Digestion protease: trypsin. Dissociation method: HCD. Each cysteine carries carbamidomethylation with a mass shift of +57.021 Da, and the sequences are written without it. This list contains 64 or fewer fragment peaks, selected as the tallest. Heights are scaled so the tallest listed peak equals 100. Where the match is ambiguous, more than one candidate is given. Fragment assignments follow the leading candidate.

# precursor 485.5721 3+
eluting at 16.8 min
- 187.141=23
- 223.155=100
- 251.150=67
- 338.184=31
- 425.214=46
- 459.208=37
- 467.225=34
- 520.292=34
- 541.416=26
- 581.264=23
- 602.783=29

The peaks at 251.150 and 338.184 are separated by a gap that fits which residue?
For a gap of 87.034, the match is serine (S), with residue mass 87.032.

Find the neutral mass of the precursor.
The m/z less the proton mass (1.00728), all multiplied by 3, is 1453.694 Da.

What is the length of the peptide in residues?
The peptide has 12 residues.

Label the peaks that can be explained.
{"y7++": 459.208, "y10++ +SSI": 602.783, "b2 +HI": 251.150, "b3 +S": 338.184, "b4 +S": 425.214, "b8++": 467.225, "b10++ +NN": 581.264, "b5-H2O": 520.292, "a2": 223.155}

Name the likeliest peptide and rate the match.
  HISSIHEENNFK [secure, 99%]